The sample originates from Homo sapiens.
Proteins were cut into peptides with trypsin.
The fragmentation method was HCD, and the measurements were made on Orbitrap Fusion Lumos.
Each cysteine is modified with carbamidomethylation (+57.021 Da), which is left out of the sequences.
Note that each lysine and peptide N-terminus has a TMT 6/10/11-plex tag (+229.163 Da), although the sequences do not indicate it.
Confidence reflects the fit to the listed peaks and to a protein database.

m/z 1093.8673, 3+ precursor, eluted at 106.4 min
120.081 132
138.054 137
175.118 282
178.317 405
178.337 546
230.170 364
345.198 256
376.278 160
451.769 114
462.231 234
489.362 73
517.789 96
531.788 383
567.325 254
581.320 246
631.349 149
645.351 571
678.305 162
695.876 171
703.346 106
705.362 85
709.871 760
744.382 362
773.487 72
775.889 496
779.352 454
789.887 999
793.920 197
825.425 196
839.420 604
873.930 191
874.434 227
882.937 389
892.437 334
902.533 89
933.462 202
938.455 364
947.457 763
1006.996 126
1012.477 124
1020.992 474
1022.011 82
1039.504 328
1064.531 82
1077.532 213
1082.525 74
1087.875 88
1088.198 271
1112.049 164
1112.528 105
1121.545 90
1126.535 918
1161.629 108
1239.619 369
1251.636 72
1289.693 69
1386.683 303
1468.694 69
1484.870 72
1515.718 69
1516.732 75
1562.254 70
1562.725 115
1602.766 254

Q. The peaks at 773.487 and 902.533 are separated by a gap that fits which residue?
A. The gap is 129.046, which matches glutamate (E), residue mass 129.043.

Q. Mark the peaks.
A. y1 +R (175.118) | y4 +ASE (462.231) | y6 +SE (678.305) | y7 +T (779.352) | y8 +I (892.437) | y9 +F (1039.504) | y10 +S (1126.535) | y11 +I (1239.619) | y12 +F (1386.683) | y13 +E (1515.718) | y14 +S (1602.766) | b1 +D (345.198) | b3 +AK (773.487) | b4 +E (902.533) | b4++ (451.769) | b5++ +C (531.788) | b6 +V (1161.629) | b6++ (581.320) | b7 +Q (1289.693) | b7++ (645.351) | b8++ +E (709.871) | b9++ +C (789.887) | b10++ +V (839.420) | b11++ +S (882.937) | b12++ +E (947.457) | b13++ +F (1020.992) | b14++ +I (1077.532) | y8-H2O (874.434) | b11-H2O++ (873.930) | b12-H2O++ (938.455) | b13-NH3++ (1012.477) | b15-H2O++ (1112.049) | b15-NH3++ (1112.528) | precursor-H2O+++ (1087.875) | precursor-NH3+++ (1088.198) | imm(F) (120.081) | tag ion (230.170) | y13 isotope (1516.732)

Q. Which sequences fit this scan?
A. DAKECVQECVSEFISFITSEASER [0.99]

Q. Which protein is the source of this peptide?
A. Nuclear transcription factor Y subunit beta (NFYB, P25208), residues 81 to 104.

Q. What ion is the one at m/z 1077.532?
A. m/z 1077.532 is assigned as b14++, that is, the first 14 residues (DAKECVQECVSEFI), charge 2+.

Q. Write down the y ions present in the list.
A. y1, y4, y6, y7, y8, y9, y10, y11, y12, y13 and y14.